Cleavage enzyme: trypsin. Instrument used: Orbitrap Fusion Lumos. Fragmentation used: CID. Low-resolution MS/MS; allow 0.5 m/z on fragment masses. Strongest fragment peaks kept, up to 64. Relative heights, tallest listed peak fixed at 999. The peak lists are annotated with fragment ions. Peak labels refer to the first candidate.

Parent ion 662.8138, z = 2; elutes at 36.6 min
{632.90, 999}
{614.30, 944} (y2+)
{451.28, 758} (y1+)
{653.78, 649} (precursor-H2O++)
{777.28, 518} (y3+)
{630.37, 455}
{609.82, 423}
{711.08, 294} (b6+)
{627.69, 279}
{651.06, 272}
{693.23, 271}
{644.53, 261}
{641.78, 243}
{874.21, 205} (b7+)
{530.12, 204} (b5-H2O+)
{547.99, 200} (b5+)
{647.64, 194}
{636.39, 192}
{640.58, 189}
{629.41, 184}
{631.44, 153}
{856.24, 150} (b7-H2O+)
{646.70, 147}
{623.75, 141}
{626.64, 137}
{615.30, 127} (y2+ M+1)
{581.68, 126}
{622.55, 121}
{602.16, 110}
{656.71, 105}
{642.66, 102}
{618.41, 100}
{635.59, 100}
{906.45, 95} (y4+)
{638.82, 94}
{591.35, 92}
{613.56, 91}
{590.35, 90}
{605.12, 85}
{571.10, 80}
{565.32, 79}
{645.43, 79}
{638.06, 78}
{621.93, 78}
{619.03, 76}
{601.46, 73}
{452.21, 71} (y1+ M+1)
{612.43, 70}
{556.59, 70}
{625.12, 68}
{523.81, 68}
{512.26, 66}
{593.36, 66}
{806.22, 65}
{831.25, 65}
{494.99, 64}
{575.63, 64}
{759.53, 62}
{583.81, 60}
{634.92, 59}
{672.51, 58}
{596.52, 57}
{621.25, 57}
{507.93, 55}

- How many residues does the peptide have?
  Its length is 8 residues.

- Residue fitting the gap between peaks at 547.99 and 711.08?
  A gap of 163.09 fits tyrosine (Y), residue mass 163.06.

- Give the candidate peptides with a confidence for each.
  SEDSEYYK[+304.2071]
Estimated probability: 98%

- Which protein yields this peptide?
  Calsequestrin-2 (CASQ2, O14958), residues 173 to 180.

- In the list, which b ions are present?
  b5, b6 and b7.

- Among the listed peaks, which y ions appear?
  y1, y2, y3 and y4.